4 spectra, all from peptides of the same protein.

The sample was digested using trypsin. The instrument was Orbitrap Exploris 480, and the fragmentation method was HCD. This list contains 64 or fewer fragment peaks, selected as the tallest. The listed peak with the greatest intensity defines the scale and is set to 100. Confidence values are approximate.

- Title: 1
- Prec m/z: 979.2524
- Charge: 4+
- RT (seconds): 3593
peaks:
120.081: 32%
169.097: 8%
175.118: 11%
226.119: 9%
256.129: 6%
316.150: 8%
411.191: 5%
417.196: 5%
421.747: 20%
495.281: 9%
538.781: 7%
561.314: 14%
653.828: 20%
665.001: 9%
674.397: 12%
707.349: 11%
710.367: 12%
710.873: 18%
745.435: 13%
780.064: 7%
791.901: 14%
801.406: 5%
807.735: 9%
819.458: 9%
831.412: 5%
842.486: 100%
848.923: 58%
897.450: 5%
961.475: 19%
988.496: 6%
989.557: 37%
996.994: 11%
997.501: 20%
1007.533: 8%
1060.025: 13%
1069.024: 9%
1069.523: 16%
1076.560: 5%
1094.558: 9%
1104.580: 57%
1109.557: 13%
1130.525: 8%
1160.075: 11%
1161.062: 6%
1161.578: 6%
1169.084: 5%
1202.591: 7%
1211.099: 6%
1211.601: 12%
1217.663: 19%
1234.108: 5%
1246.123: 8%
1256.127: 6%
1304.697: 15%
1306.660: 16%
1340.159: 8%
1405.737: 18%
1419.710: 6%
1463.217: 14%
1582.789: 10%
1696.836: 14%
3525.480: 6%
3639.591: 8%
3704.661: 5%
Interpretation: LRHNIGQTSSPDIYNPQAGSVTTATSLDFPALSWLR (very high, 99%)
Marked peaks: 120.081 Imm-F, 169.097 int PA, 175.118 y1, 226.119 int PQ, 316.150 int SLD, 417.196 int TSLD, 421.747 y7(2+), 495.281 y8(2+), 538.781 b10-H2O(2+), 561.314 y4, 653.828 b12(2+), 665.001 b18(3+), 674.397 y5, 710.367 b13(2+), 710.873 b13(2+) 13C, 745.435 y6, 791.901 b14(2+), 819.458 b7, 842.486 y7, 848.923 b15(2+), 897.450 b16(2+), 961.475 b17(2+), 989.557 y8, 996.994 b18(2+), 997.501 b18(2+) 13C, 1007.533 b9, 1060.025 b20-H2O(2+), 1069.024 b20(2+), 1069.523 b20(2+) 13C, 1076.560 b10-H2O, 1094.558 b10, 1104.580 y9, 1109.557 b21-H2O(2+), 1160.075 b22-H2O(2+), 1169.084 b22(2+), 1211.099 b23-NH3(2+), 1211.601 b23-NH3(2+) 13C, 1217.663 y10, 1246.123 b24-H2O(2+), 1304.697 y11, 1306.660 b12, 1340.159 b26-H2O(2+), 1405.737 y12, 1463.217 b28(2+), 1582.789 b14, 1696.836 b15

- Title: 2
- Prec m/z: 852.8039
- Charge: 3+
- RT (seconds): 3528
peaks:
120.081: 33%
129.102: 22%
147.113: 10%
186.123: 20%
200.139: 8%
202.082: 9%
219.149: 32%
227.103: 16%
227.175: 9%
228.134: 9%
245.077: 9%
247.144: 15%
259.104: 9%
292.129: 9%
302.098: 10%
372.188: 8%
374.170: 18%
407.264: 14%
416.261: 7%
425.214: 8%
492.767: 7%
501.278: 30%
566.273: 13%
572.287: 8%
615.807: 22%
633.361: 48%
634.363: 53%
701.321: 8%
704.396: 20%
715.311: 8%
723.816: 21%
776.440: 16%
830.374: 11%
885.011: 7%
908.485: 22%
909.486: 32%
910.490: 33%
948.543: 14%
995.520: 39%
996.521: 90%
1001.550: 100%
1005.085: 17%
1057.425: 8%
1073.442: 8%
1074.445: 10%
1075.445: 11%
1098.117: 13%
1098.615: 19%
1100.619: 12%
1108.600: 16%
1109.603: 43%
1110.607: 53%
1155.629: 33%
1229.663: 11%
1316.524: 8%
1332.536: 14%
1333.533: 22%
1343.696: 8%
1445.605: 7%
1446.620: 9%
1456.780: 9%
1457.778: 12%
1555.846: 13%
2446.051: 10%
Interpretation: VFDGELQEGRVLIVPQNFVVAAR (very high, 99%)
Marked peaks: 120.081 Imm-F, 219.149 a2, 247.144 b2, 302.098 int DGE, 416.261 y4, 492.767 y9-NH3(2+), 501.278 y9(2+), 566.273 b10(2+), 615.807 b11(2+), 776.440 y7, 948.543 y17(2+), 1001.550 y9, 1005.085 y18(2+), 1098.117 y20(2+), 1098.615 y20(2+) 13C, 1100.619 y10, 1155.629 y21(2+), 1343.696 b12, 1456.780 b13, 1457.778 b13 13C, 1555.846 b14

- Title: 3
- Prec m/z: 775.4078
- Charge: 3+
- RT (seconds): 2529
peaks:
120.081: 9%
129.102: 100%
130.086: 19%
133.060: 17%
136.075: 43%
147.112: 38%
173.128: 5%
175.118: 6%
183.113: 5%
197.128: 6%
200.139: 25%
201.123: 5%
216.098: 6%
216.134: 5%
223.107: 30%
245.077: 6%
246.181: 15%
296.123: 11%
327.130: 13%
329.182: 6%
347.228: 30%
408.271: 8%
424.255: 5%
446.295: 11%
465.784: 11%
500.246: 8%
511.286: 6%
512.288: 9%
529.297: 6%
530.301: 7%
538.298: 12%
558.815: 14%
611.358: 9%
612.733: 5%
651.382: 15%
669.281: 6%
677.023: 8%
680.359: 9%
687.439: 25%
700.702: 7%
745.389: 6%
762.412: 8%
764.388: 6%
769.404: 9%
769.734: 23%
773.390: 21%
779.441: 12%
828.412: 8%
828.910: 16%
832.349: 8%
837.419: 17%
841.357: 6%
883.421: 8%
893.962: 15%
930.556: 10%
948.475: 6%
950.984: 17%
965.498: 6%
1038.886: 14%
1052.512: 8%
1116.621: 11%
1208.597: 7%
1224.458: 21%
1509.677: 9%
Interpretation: (-17.03)-QIAKNLQGENEGEDKGAIVTVK (very high, 99%)
Marked peaks: 129.102 y1-H2O, 130.086 y1-NH3, 147.112 y1, 173.128 int VT-CO, 183.113 int VT-H2O, 197.128 a2, 200.139 int AK, 201.123 int VT, 245.077 int ED, 246.181 y2, 347.228 y3, 408.271 y8(2+), 424.255 b4, 446.295 y4, 465.784 y9(2+), 530.301 y10(2+), 538.298 b5, 558.815 y11(2+), 651.382 b6, 677.023 y19(3+), 680.359 y13(2+), 687.439 y7, 700.702 y20(3+), 762.412 b7-NH3, 764.388 y15-H2O(2+), 769.404 p-H2O(3+), 769.734 p-NH3(3+), 773.390 y15(2+), 779.441 b7, 828.412 y16-H2O(2+), 828.910 y16-NH3(2+), 837.419 y16(2+), 883.421 b17(2+), 893.962 y17(2+), 930.556 y9, 948.475 b9-NH3, 950.984 y18(2+), 965.498 b9, 1116.621 y11, 1208.597 b11, 1509.677 b14

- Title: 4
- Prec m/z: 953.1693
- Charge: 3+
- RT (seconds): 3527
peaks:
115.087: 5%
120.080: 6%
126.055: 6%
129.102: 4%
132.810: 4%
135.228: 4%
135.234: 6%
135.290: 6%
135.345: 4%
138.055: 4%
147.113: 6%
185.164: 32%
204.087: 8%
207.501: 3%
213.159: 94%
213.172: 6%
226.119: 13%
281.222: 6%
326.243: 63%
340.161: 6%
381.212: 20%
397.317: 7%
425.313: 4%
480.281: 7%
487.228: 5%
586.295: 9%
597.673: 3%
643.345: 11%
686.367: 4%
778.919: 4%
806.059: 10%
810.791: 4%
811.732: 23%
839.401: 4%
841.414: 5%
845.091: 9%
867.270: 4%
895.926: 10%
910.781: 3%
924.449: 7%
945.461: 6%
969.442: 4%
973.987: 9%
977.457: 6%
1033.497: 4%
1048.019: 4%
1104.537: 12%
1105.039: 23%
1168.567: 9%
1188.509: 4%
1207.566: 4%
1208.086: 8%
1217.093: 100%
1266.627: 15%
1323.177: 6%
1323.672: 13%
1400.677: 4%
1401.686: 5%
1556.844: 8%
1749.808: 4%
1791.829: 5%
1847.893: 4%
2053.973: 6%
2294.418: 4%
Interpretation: VLIVPQNFVVAARSQSDNFEYVSFK (very high, 99%)
Marked peaks: 120.080 Imm-F, 129.102 y1-H2O, 147.113 y1, 185.164 a2, 213.159 b2, 226.119 int PQ, 326.243 b3, 340.161 int PQN, 381.212 y3, 397.317 a4, 425.313 b4, 480.281 y4, 487.228 int PQNF, 586.295 int PQNFV, 643.345 y5, 839.401 y14(2+), 924.449 y16(2+), 973.987 y17(2+), 1033.497 y8, 1104.537 y19(2+), 1105.039 y19(2+) 13C, 1168.567 y20(2+), 1208.086 y21-H2O(2+), 1217.093 y21(2+), 1266.627 y22(2+), 1323.177 y23(2+), 1323.672 y23(2+) 13C, 1847.893 y16

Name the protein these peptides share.
Glycinin G1 (GY1, P04776, Glycine max).

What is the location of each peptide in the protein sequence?
QIAKNLQGENEGEDKGAIVTVK (238-259), LRHNIGQTSSPDIYNPQAGSVTTATSLDFPALSWLR (321-356), VFDGELQEGRVLIVPQNFVVAAR (401-423), VLIVPQNFVVAARSQSDNFEYVSFK (411-435).

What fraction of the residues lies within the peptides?
19% coverage, from 93 of 495 residues.